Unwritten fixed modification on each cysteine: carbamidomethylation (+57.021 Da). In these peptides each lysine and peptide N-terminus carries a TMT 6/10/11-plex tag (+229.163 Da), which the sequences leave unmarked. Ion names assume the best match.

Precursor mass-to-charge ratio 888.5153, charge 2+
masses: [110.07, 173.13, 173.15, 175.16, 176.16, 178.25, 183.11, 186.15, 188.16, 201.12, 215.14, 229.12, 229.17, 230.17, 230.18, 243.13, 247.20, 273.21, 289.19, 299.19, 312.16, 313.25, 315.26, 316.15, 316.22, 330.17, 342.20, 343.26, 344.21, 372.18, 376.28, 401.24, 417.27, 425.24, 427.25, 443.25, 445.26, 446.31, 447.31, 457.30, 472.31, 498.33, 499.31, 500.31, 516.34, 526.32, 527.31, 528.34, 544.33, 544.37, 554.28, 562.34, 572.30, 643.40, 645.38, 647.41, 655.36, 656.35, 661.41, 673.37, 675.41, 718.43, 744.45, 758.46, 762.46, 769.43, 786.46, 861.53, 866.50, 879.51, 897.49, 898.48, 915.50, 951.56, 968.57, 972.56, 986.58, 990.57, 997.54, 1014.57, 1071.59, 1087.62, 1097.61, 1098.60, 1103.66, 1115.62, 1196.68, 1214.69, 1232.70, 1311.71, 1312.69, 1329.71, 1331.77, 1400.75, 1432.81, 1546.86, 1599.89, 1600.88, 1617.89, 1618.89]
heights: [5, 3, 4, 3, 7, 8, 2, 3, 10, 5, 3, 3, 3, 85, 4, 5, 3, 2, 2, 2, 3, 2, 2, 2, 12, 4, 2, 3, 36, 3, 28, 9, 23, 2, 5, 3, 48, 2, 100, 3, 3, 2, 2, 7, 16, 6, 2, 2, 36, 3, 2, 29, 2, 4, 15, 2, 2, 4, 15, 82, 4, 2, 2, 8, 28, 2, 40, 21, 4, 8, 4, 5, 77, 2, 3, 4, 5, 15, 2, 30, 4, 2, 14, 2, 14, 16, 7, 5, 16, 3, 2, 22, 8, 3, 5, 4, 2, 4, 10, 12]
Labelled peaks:
m/z 376.28: y(1) +K
m/z 447.31: y(2) +A
m/z 562.34: y(3) +D
m/z 661.41: y(4) +V
m/z 762.46: y(5) +T
m/z 861.53: y(6) +V
m/z 990.57: y(7) +E
m/z 1103.66: y(8) +L
m/z 1232.70: y(9) +E
m/z 1331.77: y(10) +V
m/z 1432.81: y(11) +T
m/z 344.21: b(1) +N
m/z 445.26: b(2) +T
m/z 544.33: b(3) +V
m/z 673.37: b(4) +E
m/z 786.46: b(5) +L
m/z 915.50: b(6) +E
m/z 1014.57: b(7) +V
m/z 1115.62: b(8) +T
m/z 1214.69: b(9) +V
m/z 1329.71: b(10) +D
m/z 1400.75: b(11) +A
m/z 643.40: y(4)-H2O
m/z 744.45: y(5)-H2O
m/z 972.56: y(7)-H2O
m/z 427.25: b(2)-H2O
m/z 526.32: b(3)-H2O
m/z 527.31: b(3)-NH3
m/z 655.36: b(4)-H2O
m/z 656.35: b(4)-NH3
m/z 769.43: b(5)-NH3
m/z 897.49: b(6)-H2O
m/z 898.48: b(6)-NH3
m/z 997.54: b(7)-NH3
m/z 1097.61: b(8)-H2O
m/z 1098.60: b(8)-NH3
m/z 1196.68: b(9)-H2O
m/z 1311.71: b(10)-H2O
m/z 1312.69: b(10)-NH3
m/z 316.22: a(1)
m/z 417.27: a(2)
m/z 516.34: a(3)
m/z 645.38: a(4)
m/z 758.46: a(5)
m/z 986.58: a(7)
m/z 1087.62: a(8)
m/z 879.51: p-H2O++
m/z 173.13: int. TV-CO
m/z 183.11: int. TV-H2O
m/z 201.12: int. TV
m/z 215.14: int. EL-CO
m/z 229.12: int. VE
m/z 243.13: int. EL
m/z 312.16: int. TVE-H2O
m/z 316.15: int. TVD
m/z 330.17: int. TVE
m/z 342.20: int. VEL
m/z 372.18: int. ELE
m/z 443.25: int. TVEL
m/z 230.17: intact tag
Possible identities: {"NTVELEVTVDAK": "secure, 99%"}
Modified residues: only the fixed ones | Precursor mass error: +4.4 ppm | Matched intensity: 86% | Backbone bonds with an ion: 11 of 11 | From protein: Trigger factor 1 (tig1, Q24SJ8) | Order not fixed by the main ion series: none

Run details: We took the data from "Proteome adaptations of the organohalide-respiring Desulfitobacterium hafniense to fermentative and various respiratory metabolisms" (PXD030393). In terms of species, the sample is from Desulfitobacterium hafniense DCB-2. Conditions of this sample: strain: DCB-2; material: cells; extract: OFF-Gel peptide fraction; fraction: 01. The proteins had been digested by trypsin. Fragmentation: HCD; instrument: Orbitrap Fusion Lumos.